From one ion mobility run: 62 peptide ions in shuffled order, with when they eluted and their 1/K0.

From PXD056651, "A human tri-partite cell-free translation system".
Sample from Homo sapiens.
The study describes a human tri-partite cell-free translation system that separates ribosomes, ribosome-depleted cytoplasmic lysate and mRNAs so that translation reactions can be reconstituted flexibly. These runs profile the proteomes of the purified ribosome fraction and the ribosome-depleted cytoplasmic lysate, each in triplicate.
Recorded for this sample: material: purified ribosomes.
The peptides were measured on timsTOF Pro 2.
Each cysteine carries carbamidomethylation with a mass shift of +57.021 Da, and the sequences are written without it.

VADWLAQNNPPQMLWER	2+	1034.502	93.0	1.176
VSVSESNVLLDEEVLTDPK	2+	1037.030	85.1	1.244
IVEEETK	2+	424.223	10.6	0.770
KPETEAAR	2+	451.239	5.3	0.767
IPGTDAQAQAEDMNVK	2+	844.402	42.6	1.062
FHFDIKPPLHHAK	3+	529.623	43.0	0.769
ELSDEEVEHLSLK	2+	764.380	55.4	1.034
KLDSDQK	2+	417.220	1.6	0.747
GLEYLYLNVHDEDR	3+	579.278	68.9	0.848
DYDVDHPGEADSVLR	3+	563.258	48.9	0.813
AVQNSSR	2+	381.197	0.9	0.702
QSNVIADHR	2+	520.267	11.5	0.835
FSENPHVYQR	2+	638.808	23.6	0.958
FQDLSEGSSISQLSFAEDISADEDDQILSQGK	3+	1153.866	101.1	1.072
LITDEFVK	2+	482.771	61.0	0.824
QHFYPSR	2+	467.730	15.9	0.816
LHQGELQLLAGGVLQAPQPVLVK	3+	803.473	96.1	0.983
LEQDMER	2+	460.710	14.3	0.808
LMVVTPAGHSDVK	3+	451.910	39.9	0.786
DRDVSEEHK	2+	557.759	5.5	0.816
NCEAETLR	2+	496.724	15.6	0.837
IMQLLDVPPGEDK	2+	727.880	74.5	1.033
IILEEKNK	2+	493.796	66.4	0.821
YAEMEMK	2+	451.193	25.3	0.813
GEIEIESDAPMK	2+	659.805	49.9	0.948
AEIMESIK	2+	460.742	39.1	0.805
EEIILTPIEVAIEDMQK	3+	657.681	105.1	0.907
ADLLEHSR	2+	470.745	18.5	0.816
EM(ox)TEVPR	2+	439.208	14.5	0.821
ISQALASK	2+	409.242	15.8	0.743
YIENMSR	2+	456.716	20.7	0.795
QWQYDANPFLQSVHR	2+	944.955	73.6	1.133
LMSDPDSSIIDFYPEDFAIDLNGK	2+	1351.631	104.7	1.404
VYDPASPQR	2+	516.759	21.2	0.831
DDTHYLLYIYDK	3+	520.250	76.0	0.772
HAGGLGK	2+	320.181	0.5	0.725
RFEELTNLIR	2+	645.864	67.5	0.962
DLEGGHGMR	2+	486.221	13.6	0.818
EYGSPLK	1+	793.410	83.1	1.099
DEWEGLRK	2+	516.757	30.2	0.832
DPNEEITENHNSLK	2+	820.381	26.8	1.040
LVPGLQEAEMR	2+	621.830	58.1	0.951
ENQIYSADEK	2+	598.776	20.2	0.880
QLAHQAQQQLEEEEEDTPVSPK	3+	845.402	49.8	0.965
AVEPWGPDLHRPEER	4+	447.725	43.8	0.755
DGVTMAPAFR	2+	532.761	57.4	0.818
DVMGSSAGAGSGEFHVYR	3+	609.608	51.3	0.901
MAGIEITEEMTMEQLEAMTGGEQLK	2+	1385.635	104.5	1.383
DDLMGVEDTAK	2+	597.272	46.1	0.891
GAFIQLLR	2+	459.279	76.5	0.811
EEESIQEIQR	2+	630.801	31.0	0.920
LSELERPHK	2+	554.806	13.2	0.855
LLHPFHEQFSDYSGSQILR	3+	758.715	67.1	0.951
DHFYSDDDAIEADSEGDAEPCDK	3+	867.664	47.6	0.955
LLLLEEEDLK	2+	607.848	77.8	0.956
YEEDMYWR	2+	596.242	50.7	0.890
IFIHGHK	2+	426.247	10.2	0.783
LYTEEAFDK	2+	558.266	40.9	0.889
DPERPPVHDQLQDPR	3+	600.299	28.5	0.874
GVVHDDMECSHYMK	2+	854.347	26.2	1.075
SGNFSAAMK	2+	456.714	23.3	0.760
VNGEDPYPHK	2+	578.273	14.2	0.879